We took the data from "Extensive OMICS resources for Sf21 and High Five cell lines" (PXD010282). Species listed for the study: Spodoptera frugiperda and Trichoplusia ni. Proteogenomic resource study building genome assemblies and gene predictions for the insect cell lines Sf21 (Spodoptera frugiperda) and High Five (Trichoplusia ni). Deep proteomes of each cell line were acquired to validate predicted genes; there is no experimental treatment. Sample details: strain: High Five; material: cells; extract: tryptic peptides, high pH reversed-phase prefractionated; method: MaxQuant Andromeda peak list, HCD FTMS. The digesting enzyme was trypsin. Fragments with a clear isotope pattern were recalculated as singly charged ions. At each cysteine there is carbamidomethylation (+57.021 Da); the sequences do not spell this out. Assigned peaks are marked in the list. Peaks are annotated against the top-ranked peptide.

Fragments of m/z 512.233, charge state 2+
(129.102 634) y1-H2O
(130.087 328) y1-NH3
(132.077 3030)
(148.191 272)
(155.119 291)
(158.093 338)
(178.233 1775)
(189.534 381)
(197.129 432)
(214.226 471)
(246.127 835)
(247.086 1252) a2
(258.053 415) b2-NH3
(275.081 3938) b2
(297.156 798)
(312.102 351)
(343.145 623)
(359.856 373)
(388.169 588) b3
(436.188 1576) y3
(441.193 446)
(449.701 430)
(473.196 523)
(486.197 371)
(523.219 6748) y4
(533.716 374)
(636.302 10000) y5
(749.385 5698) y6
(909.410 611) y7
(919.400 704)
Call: NCILSCEK - 99%
Calculated monoisotopic mass: 1022.4525 Da; Matched intensity: 71%; Cleavages seen: 5 of 7; Neutral mass: 1022.451 Da